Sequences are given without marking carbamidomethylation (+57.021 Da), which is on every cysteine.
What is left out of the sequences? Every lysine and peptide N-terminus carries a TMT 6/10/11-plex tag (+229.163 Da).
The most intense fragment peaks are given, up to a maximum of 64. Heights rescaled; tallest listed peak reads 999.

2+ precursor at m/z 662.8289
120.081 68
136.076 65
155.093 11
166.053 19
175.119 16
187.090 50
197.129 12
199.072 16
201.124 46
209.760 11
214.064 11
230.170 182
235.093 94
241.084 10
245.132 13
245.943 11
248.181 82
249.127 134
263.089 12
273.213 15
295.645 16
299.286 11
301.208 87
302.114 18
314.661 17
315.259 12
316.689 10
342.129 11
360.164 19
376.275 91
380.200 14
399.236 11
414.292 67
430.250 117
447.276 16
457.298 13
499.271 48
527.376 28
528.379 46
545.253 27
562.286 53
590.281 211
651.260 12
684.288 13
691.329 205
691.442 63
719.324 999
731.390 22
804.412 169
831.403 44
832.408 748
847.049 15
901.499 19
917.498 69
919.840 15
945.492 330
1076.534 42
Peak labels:
230.170 tag ion
235.093 internal MM-CO
245.132 internal LM
249.127 y2
263.089 internal MM
273.213 a1
301.208 b1
430.250 b2
562.286 a3
590.281 b3
691.329 a4
719.324 b4
804.412 a5
832.408 b5
917.498 a6
945.492 b6
1076.534 b7
Rank 1: AECEILMMV [firm]
PTMs: only the fixed ones
Molecular formula: C53[13C]4H98N11[15N]O17S3
Calculated monoisotopic mass: 1323.6440 Da
Error: -0.5 ppm
Explained intensity: 76%
Cleavages seen: 7 of 8
Protein match: Heterogeneous nuclear ribonucleoprotein U-like protein 1 (HNRNPUL1, Q9BUJ2)
Protein positions: 419-427
Species: Homo sapiens
Order taken from the database: M8-V9

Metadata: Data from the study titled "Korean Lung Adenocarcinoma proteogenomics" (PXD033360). The analysed material came from Homo sapiens. Sample details: material: lung tissue; clinical group: never-smoker lung adenocarcinoma without EGFR or ALK alteration; extract: tryptic peptides, high-pH reversed-phase fraction, global proteome; fraction: 3. Peptides were generated by digestion with trypsin. Instrument: Q Exactive (fragmentation by HCD).